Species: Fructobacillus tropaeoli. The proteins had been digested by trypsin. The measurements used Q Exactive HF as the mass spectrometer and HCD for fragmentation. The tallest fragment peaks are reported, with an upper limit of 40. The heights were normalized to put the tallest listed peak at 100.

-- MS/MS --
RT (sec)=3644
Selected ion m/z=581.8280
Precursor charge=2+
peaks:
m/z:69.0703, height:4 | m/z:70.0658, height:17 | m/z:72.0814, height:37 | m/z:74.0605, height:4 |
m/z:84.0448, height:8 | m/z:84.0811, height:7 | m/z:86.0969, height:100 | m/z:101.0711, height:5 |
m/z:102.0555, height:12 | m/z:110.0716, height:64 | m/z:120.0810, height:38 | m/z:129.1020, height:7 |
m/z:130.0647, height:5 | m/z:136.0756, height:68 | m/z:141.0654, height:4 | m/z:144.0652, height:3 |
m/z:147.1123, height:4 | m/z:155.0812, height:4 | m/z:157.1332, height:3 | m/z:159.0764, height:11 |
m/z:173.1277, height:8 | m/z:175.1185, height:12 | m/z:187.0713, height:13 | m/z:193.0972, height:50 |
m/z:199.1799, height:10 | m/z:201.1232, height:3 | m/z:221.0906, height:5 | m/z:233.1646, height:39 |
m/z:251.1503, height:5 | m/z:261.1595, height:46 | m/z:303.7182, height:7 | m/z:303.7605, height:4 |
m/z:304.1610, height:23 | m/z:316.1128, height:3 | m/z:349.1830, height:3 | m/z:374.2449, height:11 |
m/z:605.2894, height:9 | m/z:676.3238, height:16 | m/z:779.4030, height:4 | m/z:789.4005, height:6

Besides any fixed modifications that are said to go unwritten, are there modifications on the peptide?
No modification to report.

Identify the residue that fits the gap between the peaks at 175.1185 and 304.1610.
The gap comes to 129.0425. The residue that fits is glutamate (E), residue mass 129.0426.

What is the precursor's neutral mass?
It comes to 1161.641 Da, via (m/z − 1.00728) × 2.

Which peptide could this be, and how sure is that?
IFLIASVDER
ID confidence: very strong, 99%

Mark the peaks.
m/z 175.1185: y1
m/z 304.1610: y2
m/z 605.2894: y5
m/z 676.3238: y6
m/z 789.4005: y7
m/z 261.1595: b2
m/z 374.2449: b3
m/z 233.1646: a2
m/z 141.0654: internal AS-H2O
m/z 159.0764: internal AS
m/z 72.0814: immonium V
m/z 84.0448: immonium E-H2O
m/z 86.0969: immonium L/I
m/z 102.0555: immonium E
m/z 120.0810: immonium F

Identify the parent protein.
Cytidylate kinase (cmk, A0ABN9YJP0), residues 146 to 155.